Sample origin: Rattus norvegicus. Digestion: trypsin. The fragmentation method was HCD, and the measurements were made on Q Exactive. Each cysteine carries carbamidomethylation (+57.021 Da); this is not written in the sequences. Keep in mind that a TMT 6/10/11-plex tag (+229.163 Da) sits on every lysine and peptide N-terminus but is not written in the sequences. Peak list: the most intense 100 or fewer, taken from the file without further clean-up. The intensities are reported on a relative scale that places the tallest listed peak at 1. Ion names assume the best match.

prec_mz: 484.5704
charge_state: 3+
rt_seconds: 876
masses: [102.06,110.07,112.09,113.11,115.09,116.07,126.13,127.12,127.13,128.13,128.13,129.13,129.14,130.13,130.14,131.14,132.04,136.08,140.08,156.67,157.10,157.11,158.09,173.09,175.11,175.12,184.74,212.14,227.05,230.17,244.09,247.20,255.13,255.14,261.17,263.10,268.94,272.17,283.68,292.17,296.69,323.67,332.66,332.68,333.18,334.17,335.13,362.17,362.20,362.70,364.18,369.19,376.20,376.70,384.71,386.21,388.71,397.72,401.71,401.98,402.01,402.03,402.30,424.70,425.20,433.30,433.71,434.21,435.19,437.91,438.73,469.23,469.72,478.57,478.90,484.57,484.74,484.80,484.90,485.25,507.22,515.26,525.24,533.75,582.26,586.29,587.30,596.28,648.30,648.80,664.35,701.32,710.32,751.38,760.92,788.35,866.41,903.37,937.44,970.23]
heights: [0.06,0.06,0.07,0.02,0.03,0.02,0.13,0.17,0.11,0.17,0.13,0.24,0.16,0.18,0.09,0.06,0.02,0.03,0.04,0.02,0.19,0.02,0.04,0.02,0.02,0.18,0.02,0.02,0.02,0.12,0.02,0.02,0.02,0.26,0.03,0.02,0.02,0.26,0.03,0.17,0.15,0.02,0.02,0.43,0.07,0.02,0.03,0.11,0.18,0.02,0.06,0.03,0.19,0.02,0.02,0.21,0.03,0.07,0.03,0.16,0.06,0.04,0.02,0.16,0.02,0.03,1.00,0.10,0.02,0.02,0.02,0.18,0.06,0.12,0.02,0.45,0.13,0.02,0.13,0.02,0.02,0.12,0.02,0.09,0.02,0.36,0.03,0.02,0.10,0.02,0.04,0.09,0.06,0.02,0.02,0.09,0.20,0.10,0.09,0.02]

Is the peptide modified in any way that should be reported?
No modifications to list.

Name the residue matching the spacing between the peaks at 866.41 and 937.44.
The separation is 71.03, consistent with alanine (A) at residue mass 71.04.

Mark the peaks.
y1 +R at 175.12, y2 +P at 272.17, y3 +N at 386.21, y4 +E at 515.26, y5 +A at 586.29, y6 +D at 701.32, y7 +S at 788.35, y8 +D at 903.37, b3 +RYD at 664.35, b3^2 at 332.68, b4 +S at 751.38, b4^2 at 376.20, b5 +D at 866.41, b5^2 at 433.71, b6 +A at 937.44, b6^2 at 469.23, b7^2 +E at 533.75, y1-18 at 157.11, y1-17 at 158.09, y2-17 at 255.14, y3-17 at 369.19, b3-18^2 at 323.67, b5-18^2 at 424.70, b7-17^2 at 525.24, b8-17^2 at 582.26, parent-18^3 at 478.57, parent^3 at 484.57, immonium E at 102.06, immonium R-17 at 112.09, immonium Y at 136.08, cleaved tag at 230.17, tag reporter at 126.13, tag reporter at 127.12, tag reporter at 127.13, tag reporter at 128.13, tag reporter at 128.13, tag reporter at 129.13, tag reporter at 129.14, tag reporter at 130.13, tag reporter at 130.14, tag reporter at 131.14, b3^2 iso1 at 333.18, b4^2 iso1 at 376.70, b5-18^2 iso1 at 425.20, b5^2 iso1 at 434.21, b6^2 iso1 at 469.72, parent-18^3 iso1 at 478.90, parent^3 iso1 at 484.90, y5 iso1 at 587.30

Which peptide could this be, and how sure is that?
RYDSDAENPR
Certainty: 90%

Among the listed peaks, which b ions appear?
b3, b4, b5, b6 and b7.

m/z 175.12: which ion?
That peak, m/z 175.12, is y1: the last residue (R), charge 1+.